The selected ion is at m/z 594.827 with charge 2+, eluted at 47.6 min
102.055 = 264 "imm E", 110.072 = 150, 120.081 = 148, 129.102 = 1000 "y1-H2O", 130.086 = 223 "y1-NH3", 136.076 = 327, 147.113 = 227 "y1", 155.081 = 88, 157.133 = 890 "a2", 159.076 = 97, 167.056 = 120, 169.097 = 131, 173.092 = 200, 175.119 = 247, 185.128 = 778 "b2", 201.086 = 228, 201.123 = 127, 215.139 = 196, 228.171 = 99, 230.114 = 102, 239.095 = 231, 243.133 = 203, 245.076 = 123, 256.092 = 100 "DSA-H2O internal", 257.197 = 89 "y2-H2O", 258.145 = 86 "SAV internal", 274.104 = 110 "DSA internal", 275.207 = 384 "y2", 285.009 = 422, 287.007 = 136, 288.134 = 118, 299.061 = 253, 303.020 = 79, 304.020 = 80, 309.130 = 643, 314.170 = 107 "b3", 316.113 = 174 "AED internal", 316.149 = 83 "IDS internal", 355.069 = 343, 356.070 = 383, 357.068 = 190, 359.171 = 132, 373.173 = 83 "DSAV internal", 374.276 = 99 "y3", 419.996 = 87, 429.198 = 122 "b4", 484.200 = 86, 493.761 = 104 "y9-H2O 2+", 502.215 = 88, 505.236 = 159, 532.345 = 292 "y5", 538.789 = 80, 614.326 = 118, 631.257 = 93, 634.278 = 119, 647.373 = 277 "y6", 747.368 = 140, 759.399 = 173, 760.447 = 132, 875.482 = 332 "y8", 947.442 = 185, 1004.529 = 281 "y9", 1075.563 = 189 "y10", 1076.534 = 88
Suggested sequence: LAEDIDSAVKK [confident, 99%]
Modifications: none
Molecular formula: C51H89N13O19
Monoisotopic mass: 1187.6398 Da
Intensity explained: 47%
Backbone bonds with an ion: 9 of 10
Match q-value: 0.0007
Neutral mass: 1187.639 Da
Order not shown by the fragments: S7-A8

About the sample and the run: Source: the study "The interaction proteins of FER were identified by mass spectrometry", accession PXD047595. Sample from Arabidopsis thaliana. Immunoprecipitation-mass spectrometry was used to identify proteins interacting with the receptor-like kinase FERONIA in Arabidopsis, using FER-GFP transgenic plants. A control pull-down was compared with FER-GFP pull-downs at 0 h and 6 h. Digestion: trypsin. Data were collected with HCD fragmentation on Q Exactive Plus.